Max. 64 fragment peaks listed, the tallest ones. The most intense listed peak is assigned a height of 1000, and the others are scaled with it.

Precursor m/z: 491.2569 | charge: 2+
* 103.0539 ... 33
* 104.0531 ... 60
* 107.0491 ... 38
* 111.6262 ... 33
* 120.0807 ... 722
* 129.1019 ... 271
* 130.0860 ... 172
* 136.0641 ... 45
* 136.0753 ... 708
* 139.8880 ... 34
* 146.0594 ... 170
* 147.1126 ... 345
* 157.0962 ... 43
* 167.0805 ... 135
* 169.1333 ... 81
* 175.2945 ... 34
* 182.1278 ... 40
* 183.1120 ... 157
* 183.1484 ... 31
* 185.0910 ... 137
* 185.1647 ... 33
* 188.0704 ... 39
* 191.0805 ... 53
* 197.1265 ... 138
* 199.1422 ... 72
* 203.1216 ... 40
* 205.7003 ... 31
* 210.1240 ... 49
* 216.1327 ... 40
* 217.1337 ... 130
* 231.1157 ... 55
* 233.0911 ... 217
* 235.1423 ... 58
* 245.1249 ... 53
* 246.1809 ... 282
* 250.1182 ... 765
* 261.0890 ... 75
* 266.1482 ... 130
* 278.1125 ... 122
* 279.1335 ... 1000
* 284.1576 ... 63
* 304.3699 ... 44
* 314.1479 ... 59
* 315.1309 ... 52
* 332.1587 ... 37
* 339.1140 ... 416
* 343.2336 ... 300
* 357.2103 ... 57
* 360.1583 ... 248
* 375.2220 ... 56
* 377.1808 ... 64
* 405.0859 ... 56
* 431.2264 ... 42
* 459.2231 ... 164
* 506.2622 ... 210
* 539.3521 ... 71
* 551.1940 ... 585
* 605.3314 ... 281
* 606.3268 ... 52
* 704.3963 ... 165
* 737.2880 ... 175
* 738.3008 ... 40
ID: NYVVMEVK
Probability: 0.99
PTMs: none
Chemical formula: C44H72N10O13S
Error: -0.9 ppm
Explained intensity: 41%
Cleavages seen: 6 of 7
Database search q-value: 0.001
Measured neutral mass: 980.499 Da
Residues whose order the peaks leave open: N1-Y2
Fragment matches:
Imm-M	104.0531
y1-H2O	129.1019
y1-NH3	130.0860
Imm-Y	136.0753
y1	147.1126
y4-NH3++	245.1249
y2	246.1809
a2	250.1182
b2-NH3	261.0890
b2	278.1125
y3-H2O	357.2103
b3-NH3	360.1583
y3	375.2220
b3	377.1808
b4-NH3	459.2231
y4	506.2622
y5	605.3314
y6	704.3963

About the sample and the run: The biological material was derived from Prorocentrum donghaiense. Conditions of this sample: material: cells (field phytoplankton); setting: coastal sea, dinoflagellate bloom area; extract: tryptic peptides, high-pH reversed-phase fraction. The protein sample was treated with trypsin for digestion. Instrument: Q Exactive HF, HCD.